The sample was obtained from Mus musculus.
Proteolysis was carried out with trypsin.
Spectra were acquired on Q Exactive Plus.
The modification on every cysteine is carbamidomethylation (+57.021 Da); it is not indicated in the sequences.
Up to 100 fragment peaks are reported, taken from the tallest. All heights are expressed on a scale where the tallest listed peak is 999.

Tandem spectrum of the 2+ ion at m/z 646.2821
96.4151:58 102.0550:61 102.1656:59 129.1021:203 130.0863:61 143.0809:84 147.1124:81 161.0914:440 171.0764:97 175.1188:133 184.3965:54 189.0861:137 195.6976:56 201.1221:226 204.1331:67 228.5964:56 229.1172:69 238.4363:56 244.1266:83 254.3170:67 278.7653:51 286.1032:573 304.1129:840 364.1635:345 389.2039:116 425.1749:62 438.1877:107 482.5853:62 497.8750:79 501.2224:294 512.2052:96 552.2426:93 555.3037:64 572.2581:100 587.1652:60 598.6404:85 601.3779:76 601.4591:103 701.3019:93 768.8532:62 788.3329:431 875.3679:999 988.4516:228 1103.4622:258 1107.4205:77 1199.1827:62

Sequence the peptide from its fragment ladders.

The precursor has m/z 646.2821 and charge 2+, which gives a neutral mass of 1290.550 Da.

Here is the y series, read from the C-terminus and starting from water plus a proton (19.018):
y1 147.1124: +128.0946 = K
y2 204.1331: +57.0207 = G
y3 364.1635: +160.0304 = C(+57.02)
y4 501.2224: +137.0589 = H
y5 572.2581: +71.0357 = A
y6 701.3019: +129.0438 = E
y7 788.3329: +87.0310 = S
y8 875.3679: +87.0350 = S
y9 988.4516: +113.0837 = L/I
y10 1103.4622: +115.0106 = D
Subtracting the last y ion from MH+: 188.09 = a gap that fits S + T (order open)

For the b series, read from the N-terminus and start from a proton (1.007):
b2 189.0861: +188.0788 = a gap that fits G + M, or S + T (order open)
b3 304.1129: +115.0268 = D

Combined: (188.0788 Da)DLSSEAHCGK. These steps give only the mass of each gap. Leu and Ile weigh the same, so both are written L.

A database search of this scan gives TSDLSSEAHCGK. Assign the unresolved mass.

188.0788 Da is TS, whose residues add up to 188.080.
Calculated mass 1290.551 Da; observed 1290.550 Da.

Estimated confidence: 0.99
Matched peaks:
147.1124	y1
204.1331	y2
364.1635	y3
501.2224	y4
572.2581	y5
701.3019	y6
788.3329	y7
875.3679	y8
438.1877	y8^2+
988.4516	y9
1103.4622	y10
552.2426	y10^2+
189.0861	b2
304.1129	b3
129.1021	y1-H2O
130.0863	y1-NH3
171.0764	b2-H2O
286.1032	b3-H2O
161.0914	a2
201.1221	internal LS
229.1172	internal DL
425.1749	internal SEAH
102.0550	immonium E